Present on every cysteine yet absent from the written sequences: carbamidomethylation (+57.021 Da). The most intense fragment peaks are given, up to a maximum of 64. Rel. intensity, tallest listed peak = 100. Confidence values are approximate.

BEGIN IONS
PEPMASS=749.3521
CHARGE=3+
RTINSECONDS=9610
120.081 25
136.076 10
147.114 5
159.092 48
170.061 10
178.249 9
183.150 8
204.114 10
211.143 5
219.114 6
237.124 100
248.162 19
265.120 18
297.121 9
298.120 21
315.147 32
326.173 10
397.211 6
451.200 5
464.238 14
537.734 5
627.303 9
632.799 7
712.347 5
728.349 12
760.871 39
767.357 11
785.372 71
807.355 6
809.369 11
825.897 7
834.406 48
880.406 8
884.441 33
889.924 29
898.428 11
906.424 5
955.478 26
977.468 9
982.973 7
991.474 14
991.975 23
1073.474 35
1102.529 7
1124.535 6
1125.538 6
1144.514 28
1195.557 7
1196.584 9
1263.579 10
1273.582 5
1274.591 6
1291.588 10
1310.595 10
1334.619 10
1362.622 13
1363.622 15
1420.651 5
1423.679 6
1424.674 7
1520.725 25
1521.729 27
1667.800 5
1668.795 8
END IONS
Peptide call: TYWQFPLDAFAVGTYSETK with a sodium ion in place of a proton (+21.982 Da); the site is not settled
Conf.: 0.90
Protein match: Aspartic protease 1 (asp-1, G5EEI4) | Species: Caenorhabditis elegans | Neutral mass: 2245.034 Da
Peaks accounted for: 147.114 y1; 248.162 y2; 464.238 y4; 627.303 y5; 728.349 y6; 785.372 y7; 884.441 y8; 955.478 y9; 1310.595 y12; 1423.679 y13; 712.347 y13^2; 1520.725 y14; 760.871 y14^2; 1667.800 y15; 834.406 y15^2; 898.428 y16^2; 991.474 y17^2; 265.120 b2; 451.200 b3; 1073.474 b8; 1144.514 b9; 1291.588 b10; 1362.622 b11; 767.357 y7-H2O; 825.897 y15-NH3^2; 889.924 y16-NH3^2; 1273.582 b10-H2O; 237.124 a2; 1334.619 a11; 183.150 internal-PL-CO; 211.143 internal-PL; 219.114 internal-AF; 315.147 internal-WQ; 120.081 Imm-F; 136.076 Imm-Y; 159.092 Imm-W; 991.975 y17^2 13C; 1274.591 b10-H2O 13C; 1363.622 b11 13C; 1424.674 y13 13C; 1521.729 y14 13C; 1668.795 y15 13C

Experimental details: The sample was prepared from Caenorhabditis elegans. The study asks how two protective Pseudomonas isolates from the natural C. elegans microbiota change the host proteome. Wild-type worms were raised on peptone-free medium plates with lawns of P. lurida MYb11, P. fluorescens MYb115 or the control E. coli OP50, and were harvested as young adults, with four biological replicates per diet. Sample conditions: material: whole body; genotype: wild type; treatment: Pseudomonas lurida MYb11; time: 12 h post L4 (young adult); medium: peptone-free medium plates. The digesting enzyme was trypsin. The mass spectrometer used was Orbitrap Fusion Lumos, with HCD as the fragmentation method.